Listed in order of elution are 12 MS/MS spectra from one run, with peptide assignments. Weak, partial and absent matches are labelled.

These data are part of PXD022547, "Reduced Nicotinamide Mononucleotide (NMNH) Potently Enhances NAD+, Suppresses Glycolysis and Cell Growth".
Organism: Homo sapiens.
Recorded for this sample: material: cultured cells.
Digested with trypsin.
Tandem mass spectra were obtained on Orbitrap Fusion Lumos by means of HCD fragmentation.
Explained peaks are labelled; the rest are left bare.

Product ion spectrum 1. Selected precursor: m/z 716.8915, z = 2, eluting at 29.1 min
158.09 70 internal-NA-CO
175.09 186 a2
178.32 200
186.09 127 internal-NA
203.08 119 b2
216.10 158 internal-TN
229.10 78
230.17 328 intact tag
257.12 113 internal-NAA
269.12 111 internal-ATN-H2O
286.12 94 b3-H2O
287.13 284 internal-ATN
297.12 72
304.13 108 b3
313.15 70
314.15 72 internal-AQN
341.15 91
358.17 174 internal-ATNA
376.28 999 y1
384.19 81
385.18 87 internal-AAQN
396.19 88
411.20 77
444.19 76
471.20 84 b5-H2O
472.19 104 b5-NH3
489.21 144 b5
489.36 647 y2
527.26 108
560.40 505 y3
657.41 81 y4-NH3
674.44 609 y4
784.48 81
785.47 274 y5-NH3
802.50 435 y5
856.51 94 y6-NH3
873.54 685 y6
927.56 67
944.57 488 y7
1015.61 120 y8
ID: MATNAAAQNAIK[+229.1629]
Estimated probability: 99%
Mods: a TMT 6/10/11-plex tag on K12
Formula: C57[13C]4H106N17[15N]O19S
Monoisotopic mass: 1431.7707 Da

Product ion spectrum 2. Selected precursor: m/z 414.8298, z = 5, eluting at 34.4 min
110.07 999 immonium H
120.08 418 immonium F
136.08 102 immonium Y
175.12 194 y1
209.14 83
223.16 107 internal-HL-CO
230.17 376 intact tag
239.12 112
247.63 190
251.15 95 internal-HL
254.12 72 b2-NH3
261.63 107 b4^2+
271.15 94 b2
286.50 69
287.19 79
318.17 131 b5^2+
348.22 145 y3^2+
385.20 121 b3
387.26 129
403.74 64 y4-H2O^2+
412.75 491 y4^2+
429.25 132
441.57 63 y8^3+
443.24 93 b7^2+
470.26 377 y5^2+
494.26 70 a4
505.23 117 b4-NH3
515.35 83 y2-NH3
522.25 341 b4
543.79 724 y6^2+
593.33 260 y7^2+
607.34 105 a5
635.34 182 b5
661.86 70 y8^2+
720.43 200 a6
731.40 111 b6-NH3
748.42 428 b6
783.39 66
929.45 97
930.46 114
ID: NRNHLLHVFDEYK[+229.1629]R
Estimated probability: 99%
Mods: a TMT 6/10/11-plex tag on K13
Formula: C90[13C]4H145N28[15N]O24
Monoisotopic mass: 2069.1122 Da

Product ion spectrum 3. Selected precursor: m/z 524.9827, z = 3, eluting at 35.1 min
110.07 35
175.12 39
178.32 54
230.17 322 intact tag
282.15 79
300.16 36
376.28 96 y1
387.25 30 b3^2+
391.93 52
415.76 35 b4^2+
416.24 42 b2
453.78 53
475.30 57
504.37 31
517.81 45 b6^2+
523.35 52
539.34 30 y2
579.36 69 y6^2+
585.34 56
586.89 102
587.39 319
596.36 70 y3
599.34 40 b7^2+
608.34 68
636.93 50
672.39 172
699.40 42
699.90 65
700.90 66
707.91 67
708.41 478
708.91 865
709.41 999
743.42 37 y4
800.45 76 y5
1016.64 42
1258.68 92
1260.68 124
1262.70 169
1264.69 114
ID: [+229.1629]-GEK[+229.1629]GFGYK[+229.1629]
Estimated probability: 90%
Mods: a TMT 6/10/11-plex tag on the N-terminus, a TMT 6/10/11-plex tag on K3 and a TMT 6/10/11-plex tag on K8
Formula: C65[13C]12H120N13[15N]3O18
Monoisotopic mass: 1571.9280 Da

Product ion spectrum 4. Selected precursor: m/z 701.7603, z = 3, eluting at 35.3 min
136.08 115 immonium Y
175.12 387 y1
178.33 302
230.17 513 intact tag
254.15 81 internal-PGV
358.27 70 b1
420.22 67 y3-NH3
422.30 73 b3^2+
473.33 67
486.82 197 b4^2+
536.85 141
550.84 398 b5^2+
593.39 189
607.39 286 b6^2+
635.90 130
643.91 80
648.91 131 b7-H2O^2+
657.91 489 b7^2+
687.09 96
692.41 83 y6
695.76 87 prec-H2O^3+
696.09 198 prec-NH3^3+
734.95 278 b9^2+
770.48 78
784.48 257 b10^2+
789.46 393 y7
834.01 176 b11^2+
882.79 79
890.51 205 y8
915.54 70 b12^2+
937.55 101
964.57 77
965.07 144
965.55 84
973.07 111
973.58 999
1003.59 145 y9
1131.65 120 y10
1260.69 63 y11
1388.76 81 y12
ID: [+229.1629]-KK[+229.1629]QEQLTPGVVYVR
Estimated probability: 99%
Mods: a TMT 6/10/11-plex tag on the N-terminus and a TMT 6/10/11-plex tag on K2
Formula: C90[13C]8H165N23[15N]2O25
Monoisotopic mass: 2102.2618 Da

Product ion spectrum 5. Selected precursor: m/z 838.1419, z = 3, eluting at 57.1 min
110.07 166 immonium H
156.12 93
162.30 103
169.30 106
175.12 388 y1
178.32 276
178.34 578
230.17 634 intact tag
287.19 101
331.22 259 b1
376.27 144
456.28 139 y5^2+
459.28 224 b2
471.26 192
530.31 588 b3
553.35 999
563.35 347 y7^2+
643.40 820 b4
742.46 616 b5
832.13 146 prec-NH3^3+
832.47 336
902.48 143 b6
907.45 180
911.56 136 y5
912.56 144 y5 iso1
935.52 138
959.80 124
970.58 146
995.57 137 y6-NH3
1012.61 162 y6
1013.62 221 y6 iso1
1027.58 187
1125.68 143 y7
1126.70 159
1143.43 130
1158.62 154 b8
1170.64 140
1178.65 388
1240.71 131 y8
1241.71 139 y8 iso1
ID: [+229.1629]-TQAIVC[+57.0215]QQLDLTHLK[+229.1629]ER at M+1
Estimated probability: 99%
Mods: a TMT 6/10/11-plex tag on the N-terminus, carbamidomethylation on C6 and a TMT 6/10/11-plex tag on K15
Formula: C103[13C]8H189N29[15N]2O32S
Monoisotopic mass: 2510.4045 Da

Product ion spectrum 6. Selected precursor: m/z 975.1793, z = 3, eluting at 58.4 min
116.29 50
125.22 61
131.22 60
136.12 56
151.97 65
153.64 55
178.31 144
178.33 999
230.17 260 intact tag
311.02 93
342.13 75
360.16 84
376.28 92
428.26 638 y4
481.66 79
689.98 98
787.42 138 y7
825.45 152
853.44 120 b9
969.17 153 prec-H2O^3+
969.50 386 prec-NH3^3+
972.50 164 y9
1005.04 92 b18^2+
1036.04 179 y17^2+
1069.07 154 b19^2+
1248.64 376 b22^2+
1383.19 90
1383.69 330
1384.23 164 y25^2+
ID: RTEGVGPGVPGEVEMVK[+229.1629]GQPFDVGPR
Estimated probability: 60%
Lower-ranked matches: anything else (40%)

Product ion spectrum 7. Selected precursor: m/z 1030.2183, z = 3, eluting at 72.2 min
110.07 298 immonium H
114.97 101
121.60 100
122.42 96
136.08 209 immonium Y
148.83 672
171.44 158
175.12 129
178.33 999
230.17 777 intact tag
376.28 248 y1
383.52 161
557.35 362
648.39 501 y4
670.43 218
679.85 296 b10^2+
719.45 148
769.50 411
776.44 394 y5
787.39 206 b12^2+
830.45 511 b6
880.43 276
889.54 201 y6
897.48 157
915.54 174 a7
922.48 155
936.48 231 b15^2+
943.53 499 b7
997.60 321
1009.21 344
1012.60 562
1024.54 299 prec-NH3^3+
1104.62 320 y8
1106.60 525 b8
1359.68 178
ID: [+229.1629]-SQGLSQLYHN[+0.9840]QSQGLLSQLQGQSK[+229.1629]
Estimated probability: 85%
Lower-ranked matches: anything else (15%)
Mods: a TMT 6/10/11-plex tag on the N-terminus, deamidation on N10 and a TMT 6/10/11-plex tag on K24
Formula: C127[13C]8H220N36[15N]2O44
Monoisotopic mass: 3087.6355 Da

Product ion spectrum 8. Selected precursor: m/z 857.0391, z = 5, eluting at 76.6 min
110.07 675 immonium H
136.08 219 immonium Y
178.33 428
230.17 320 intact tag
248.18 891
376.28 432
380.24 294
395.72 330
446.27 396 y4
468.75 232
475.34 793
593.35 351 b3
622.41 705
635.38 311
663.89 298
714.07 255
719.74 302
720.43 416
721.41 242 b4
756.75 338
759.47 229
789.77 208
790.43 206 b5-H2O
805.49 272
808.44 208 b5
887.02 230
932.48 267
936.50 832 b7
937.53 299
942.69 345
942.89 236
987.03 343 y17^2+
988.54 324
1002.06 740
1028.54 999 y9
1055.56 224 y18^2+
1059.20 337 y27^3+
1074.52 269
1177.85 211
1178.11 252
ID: [+229.1629]-SLYQSAGVAPESFEYIEAHGTGTK[+229.1629]VGDPQELN[+0.9840]GITR
Estimated probability: 90%
Mods: a TMT 6/10/11-plex tag on the N-terminus, a TMT 6/10/11-plex tag on K24 and deamidation on N32
Formula: C183[13C]8H296N46[15N]2O63
Monoisotopic mass: 4280.1643 Da

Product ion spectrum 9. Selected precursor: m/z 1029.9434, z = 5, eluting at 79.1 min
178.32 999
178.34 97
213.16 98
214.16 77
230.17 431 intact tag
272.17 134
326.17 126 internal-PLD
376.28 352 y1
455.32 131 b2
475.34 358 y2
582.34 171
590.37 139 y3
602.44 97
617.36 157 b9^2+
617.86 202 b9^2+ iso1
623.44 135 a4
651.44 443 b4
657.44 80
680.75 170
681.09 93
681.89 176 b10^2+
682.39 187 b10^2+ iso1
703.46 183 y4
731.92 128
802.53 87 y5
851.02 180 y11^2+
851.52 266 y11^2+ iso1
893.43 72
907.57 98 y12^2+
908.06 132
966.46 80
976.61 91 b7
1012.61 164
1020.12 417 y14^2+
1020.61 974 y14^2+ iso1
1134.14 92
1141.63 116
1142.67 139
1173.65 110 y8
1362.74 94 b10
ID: K[+229.1629]PPVPLDWAEVQSQGEETNASDQQNEPQLGLK[+229.1629]DQQVLDVK[+229.1629]
Estimated probability: 65%
Lower-ranked matches: [+229.1629]-KPPVPLDWAEVQSQGEETNASDQQNEPQLGLK[+229.1629]DQQVLDVK[+229.1629] (25%)
Localization is not certain.

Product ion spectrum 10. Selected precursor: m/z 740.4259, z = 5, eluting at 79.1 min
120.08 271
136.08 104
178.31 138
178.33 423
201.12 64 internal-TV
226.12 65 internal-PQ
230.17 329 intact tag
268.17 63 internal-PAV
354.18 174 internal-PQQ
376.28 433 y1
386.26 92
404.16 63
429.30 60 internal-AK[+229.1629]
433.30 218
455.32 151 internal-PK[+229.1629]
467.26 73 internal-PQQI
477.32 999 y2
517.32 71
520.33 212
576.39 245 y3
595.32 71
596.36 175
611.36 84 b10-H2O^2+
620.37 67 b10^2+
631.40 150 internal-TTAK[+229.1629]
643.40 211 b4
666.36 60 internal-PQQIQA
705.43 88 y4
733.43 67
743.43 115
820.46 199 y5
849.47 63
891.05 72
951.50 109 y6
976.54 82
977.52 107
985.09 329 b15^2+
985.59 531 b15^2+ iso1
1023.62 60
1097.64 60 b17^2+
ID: TSPK[+229.1629]PAVVETVTTAK[+229.1629]PQQIQALMDEVTK[+229.1629]
Estimated probability: 90%
Mods: a TMT 6/10/11-plex tag on K4, a TMT 6/10/11-plex tag on K15 and a TMT 6/10/11-plex tag on K28
Formula: C155[13C]12H284N37[15N]3O50S
Monoisotopic mass: 3697.0944 Da

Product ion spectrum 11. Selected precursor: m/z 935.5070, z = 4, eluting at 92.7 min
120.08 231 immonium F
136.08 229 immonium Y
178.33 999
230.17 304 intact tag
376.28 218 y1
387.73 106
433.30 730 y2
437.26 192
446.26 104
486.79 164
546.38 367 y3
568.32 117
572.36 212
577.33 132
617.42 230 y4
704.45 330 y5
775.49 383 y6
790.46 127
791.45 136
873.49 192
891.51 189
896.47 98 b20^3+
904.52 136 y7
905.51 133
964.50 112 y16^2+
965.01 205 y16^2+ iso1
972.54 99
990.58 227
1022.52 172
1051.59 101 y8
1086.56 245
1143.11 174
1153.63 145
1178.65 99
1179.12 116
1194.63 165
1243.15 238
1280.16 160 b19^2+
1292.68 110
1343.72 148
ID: [+229.1629]-DFATVYVEAIK[+229.1629]DSGRDYVAQFEASALGK[+229.1629] at M+1
Estimated probability: 90%
Mods: a TMT 6/10/11-plex tag on the N-terminus, a TMT 6/10/11-plex tag on K11 and a TMT 6/10/11-plex tag on K28
Formula: C161[13C]12H268N37[15N]3O51
Monoisotopic mass: 3736.9921 Da

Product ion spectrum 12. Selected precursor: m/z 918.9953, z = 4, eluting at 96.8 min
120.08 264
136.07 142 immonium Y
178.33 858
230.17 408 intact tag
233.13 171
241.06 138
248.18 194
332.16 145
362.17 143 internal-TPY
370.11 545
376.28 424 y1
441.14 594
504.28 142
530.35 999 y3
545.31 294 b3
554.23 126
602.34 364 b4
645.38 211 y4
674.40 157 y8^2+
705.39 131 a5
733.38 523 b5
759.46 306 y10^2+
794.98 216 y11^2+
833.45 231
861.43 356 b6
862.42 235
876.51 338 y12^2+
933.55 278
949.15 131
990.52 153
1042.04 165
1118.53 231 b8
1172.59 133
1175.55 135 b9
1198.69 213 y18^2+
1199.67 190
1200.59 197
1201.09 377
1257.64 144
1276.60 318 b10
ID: [+229.1629]-TVDGMQQEGTPYTGILYAGIMLTK[+229.1629]N[+0.9840]GPK[+229.1629] at M+1
Estimated probability: 90%
Mods: a TMT 6/10/11-plex tag on the N-terminus, a TMT 6/10/11-plex tag on K24, deamidation on N25 and a TMT 6/10/11-plex tag on K28
Formula: C155[13C]12H270N35[15N]3O49S2
Monoisotopic mass: 3670.9559 Da